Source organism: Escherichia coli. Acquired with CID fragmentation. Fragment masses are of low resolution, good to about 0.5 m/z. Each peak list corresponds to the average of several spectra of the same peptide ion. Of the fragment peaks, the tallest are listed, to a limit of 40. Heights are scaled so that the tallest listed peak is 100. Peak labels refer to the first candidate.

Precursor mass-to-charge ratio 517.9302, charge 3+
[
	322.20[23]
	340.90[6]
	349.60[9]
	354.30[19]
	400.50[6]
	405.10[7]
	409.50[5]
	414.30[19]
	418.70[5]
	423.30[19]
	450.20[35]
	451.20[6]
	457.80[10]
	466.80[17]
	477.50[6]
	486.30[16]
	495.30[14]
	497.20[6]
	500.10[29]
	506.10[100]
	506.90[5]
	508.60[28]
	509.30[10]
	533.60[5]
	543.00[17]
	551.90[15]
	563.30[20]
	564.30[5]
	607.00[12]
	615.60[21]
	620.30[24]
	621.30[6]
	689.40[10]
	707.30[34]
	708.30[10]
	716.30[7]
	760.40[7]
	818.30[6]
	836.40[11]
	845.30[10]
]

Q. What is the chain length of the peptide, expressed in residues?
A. The peptide is 14 residues long.

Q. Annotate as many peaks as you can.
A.
* 322.20 = y2+ +FR
* 450.20 = y3+ +Q
* 563.30 = y4+ +L
* 620.30 = y5+ +G
* 707.30 = y6+ +S
* 354.30 = y6++
* 836.40 = y7+ +E
* 418.70 = y7++
* 716.30 = b7+
* 845.30 = b8+ +E
* 423.30 = b8++
* 466.80 = b9++ +S
* 495.30 = b10++ +G
* 551.90 = b11++ +L
* 457.80 = b9-H2O++
* 486.30 = b10-H2O++
* 607.00 = b12-H2O++
* 414.30 = b4+ or b8-H2O++
* 689.40 = b13++ or y6-H2O+
* 451.20 = y3+ isotope
* 564.30 = y4+ isotope
* 621.30 = y5+ isotope
* 708.30 = y6+ isotope

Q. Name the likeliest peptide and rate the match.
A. {"KEGVNSTESGLQFR": "99%"}